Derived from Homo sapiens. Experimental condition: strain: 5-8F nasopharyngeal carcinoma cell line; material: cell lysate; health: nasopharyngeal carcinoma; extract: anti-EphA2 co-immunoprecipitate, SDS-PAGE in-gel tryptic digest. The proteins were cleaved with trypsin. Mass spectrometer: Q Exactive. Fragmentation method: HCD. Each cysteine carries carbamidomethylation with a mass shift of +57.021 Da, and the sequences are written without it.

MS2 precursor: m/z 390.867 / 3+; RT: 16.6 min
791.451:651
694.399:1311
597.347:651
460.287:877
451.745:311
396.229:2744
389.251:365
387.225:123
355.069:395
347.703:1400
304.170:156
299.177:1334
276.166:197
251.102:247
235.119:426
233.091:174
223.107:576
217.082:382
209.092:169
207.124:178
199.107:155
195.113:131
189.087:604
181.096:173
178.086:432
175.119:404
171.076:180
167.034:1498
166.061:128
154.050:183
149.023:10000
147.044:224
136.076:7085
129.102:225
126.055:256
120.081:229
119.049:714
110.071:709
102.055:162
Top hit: none found